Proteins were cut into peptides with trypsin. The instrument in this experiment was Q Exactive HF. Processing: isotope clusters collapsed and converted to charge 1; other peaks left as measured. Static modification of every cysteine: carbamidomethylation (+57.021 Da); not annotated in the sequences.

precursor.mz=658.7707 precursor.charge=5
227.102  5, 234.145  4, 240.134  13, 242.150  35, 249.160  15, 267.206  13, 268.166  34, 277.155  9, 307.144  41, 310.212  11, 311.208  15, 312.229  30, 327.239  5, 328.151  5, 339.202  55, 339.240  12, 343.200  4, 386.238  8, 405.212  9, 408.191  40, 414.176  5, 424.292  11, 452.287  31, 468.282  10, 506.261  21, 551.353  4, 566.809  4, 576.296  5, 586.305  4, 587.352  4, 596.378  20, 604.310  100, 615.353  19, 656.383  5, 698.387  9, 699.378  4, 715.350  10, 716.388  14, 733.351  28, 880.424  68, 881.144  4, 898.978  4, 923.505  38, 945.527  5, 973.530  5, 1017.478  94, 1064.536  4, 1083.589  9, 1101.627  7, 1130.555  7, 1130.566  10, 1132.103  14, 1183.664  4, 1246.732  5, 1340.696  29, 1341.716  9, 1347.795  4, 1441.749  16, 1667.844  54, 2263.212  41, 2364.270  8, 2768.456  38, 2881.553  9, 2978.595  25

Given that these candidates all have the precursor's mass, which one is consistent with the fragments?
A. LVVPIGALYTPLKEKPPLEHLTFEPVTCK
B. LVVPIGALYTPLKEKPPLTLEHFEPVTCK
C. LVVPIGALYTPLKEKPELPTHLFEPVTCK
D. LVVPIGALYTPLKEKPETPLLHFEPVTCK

D - LVVPIGALYTPLKEKPETPLLHFEPVTCK. Matching b and y ions: 15 for A, 16 for B, 17 for C and 19 for D.

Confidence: firm, 99%
What each peak is:
227.102	int PE
242.150	int IGA
249.160	int LY-CO
268.166	int PIG
277.155	int LY
307.144	y2
310.212	int VPI
312.229	b3
328.151	int PET
339.202	int PIGA
339.240	int PLK
386.238	int KEK
405.212	int GALY
408.191	y3
414.176	int HFE
452.287	int PIGAL
468.282	int PLKE
586.305	y5-H2O
596.378	int PLKEK
604.310	y5
615.353	int PIGALY
715.350	y6-H2O
733.351	y6
880.424	y7
923.505	y24+++
1017.478	y8
1083.589	y18++
1130.566	y9
1132.103	y19++
1340.696	y11
1441.749	y12
1667.844	y14
2263.212	y19
2364.270	y20
2768.456	y24
2881.553	y25
2978.595	y26